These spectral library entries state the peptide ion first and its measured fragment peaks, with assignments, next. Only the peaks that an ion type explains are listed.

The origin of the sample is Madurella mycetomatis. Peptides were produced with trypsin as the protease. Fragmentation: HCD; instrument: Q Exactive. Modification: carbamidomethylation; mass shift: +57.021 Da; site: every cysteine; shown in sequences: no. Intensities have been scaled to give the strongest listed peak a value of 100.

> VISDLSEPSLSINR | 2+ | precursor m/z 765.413
- 1317.668 44 y12
- 1299.663 4 y12-H2O
- 1230.626 9 y11
- 1115.604 19 y10
- 1002.519 51 y9
- 984.514 3 y9-H2O
- 915.490 16 y8
- 897.472 4 y8-H2O
- 786.446 100 y7
- 769.423 8 y7-NH3
- 768.437 5 y7-H2O
- 689.391 5 y6
- 602.360 3 y5
- 489.278 8 y4
- 403.183 3 SDLS internal
- 385.217 3 y3-NH3
- 289.160 5 y2
- 288.157 3 SLS internal
- 282.181 4 b3-H2O
- 272.134 5 y2-NH3
- 270.145 4 SLS-H2O internal
- 229.118 6 DL internal
- 217.082 4 SE internal
- 213.160 20 b2
- 203.066 5 SD internal
- 201.123 16 IS internal
- 185.165 48 a2
- 175.119 9 y1
- 173.129 6 IS-CO internal
Confidence in the match: 0.99